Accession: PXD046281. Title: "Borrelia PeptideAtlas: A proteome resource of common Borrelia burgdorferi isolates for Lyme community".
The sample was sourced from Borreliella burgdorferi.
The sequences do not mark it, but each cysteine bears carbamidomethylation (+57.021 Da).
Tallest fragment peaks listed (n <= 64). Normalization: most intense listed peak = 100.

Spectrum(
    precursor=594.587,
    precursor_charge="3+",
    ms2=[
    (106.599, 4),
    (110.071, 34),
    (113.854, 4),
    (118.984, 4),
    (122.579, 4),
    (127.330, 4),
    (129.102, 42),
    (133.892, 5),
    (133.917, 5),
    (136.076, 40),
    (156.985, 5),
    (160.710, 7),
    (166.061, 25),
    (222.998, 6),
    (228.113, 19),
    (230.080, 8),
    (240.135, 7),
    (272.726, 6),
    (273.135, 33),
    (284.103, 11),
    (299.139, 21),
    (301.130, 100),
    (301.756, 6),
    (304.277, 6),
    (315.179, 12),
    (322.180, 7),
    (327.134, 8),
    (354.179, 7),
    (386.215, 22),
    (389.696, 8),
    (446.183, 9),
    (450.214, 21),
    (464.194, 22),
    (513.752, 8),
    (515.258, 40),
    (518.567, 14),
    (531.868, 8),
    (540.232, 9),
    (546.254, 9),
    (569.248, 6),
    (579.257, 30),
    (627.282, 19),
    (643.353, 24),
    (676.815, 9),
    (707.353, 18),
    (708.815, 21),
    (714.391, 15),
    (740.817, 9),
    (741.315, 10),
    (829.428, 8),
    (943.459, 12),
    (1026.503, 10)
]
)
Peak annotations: no ion series assigned
Best candidate: no reliable match